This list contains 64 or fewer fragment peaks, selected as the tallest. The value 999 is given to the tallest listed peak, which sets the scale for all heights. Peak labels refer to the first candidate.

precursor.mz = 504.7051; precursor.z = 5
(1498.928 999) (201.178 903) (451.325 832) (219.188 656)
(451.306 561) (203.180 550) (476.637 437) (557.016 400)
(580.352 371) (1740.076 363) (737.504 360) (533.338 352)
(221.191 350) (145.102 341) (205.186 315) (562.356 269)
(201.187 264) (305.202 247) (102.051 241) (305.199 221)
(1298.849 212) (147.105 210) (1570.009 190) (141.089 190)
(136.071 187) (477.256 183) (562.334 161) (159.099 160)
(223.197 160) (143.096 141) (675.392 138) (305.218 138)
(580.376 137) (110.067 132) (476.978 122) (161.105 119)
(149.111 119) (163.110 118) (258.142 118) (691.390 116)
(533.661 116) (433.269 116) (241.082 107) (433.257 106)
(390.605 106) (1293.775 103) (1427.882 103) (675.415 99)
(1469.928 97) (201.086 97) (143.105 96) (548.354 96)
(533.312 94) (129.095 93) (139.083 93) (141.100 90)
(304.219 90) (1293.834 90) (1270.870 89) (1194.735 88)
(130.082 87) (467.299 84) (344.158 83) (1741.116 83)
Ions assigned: y1 at 451.325 | y2 at 580.352 | b1 at 737.504 | b2^3 at 390.605 | b3 at 1298.849 | b4 at 1427.882 | b4^3 at 476.637 | b5 at 1498.928 | b6^3 at 533.338 | b7^3 at 557.016 | b8 at 1740.076 | y2-18 at 562.356 | y3-18 at 691.390 | a3 at 1270.870
Candidate peptides:
#1 [iTRAQ8plex]-K[iTRAQ8plex]K[iTRAQ8plex]EEAVAAAEEK[iTRAQ8plex] | 99%
PTMs: an iTRAQ 8-plex tag on the N-terminus, an iTRAQ 8-plex tag on K1, an iTRAQ 8-plex tag on K2 and an iTRAQ 8-plex tag on K12
Formula: C83[13C]28H191N27[15N]4O33
Calculated mass: 2518.5041 Da
Matched intensity: 35%
Backbone bonds with an ion: 10 of 11
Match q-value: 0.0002

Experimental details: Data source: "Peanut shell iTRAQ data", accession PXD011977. The sample originates from Arachis hypogaea. Recorded for this sample: run type: fraction series; material: shell; extract: high-pH reversed-phase peptide fraction; itraq channels: mixed treatment conditions. The digesting enzyme was trypsin. Instrument = TripleTOF 5600.